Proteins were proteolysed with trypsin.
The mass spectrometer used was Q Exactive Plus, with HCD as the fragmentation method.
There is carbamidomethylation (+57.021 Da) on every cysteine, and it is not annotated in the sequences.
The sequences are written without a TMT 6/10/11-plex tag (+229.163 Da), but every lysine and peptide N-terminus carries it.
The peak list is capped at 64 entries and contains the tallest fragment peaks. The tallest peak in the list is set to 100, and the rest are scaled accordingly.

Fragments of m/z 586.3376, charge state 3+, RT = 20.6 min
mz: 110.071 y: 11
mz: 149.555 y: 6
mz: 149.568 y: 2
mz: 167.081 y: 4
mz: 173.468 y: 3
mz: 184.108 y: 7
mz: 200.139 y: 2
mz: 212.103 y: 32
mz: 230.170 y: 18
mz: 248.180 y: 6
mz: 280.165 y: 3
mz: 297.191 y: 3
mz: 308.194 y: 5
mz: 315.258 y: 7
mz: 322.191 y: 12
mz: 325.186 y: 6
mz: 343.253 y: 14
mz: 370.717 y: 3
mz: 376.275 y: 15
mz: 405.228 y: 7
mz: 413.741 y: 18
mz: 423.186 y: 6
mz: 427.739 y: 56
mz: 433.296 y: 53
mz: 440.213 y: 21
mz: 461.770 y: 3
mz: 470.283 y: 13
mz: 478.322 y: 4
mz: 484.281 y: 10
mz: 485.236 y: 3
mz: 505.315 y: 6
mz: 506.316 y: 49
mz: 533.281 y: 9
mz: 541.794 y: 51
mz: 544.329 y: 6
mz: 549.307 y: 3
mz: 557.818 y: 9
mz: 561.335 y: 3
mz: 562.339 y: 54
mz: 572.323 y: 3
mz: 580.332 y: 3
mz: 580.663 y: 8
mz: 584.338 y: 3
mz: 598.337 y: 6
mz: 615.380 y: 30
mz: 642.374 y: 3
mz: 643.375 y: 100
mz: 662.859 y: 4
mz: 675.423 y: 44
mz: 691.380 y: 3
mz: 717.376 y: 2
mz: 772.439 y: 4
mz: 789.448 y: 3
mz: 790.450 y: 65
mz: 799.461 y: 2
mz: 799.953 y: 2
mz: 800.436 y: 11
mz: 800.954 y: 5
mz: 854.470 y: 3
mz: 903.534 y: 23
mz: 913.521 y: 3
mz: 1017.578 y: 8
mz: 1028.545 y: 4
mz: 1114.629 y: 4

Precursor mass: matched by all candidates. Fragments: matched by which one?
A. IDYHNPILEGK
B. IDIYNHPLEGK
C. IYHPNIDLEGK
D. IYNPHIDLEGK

C: IYHPNIDLEGK. Matched b and y ion counts: 9 for A, 9 for B, 20 for C and 15 for D.

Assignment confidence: 99%
Annotated peaks: 110.071 (Imm-H), 184.108 (int. PN-CO), 212.103 (int. PN), 230.170 (intact tag), 315.258 (a1), 322.191 (b3 2+), 325.186 (int. PNI), 343.253 (b1), 370.717 (b4 2+), 376.275 (y1), 427.739 (b5 2+), 433.296 (y2), 440.213 (int. PNID), 478.322 (a2), 484.281 (b6 2+), 506.316 (b2), 533.281 (b7-NH3 2+), 541.794 (b7 2+), 544.329 (y3-H2O), 549.307 (y8-NH3 2+), 557.818 (y8 2+), 562.339 (y3), 580.332 (precursor-H2O 3+), 580.663 (precursor-NH3 3+), 598.337 (b8 2+), 615.380 (a3), 643.375 (b3), 662.859 (b9 2+), 675.423 (y4), 772.439 (y5-H2O), 790.450 (y5), 854.470 (b5), 903.534 (y6), 1017.578 (y7), 1114.629 (y8)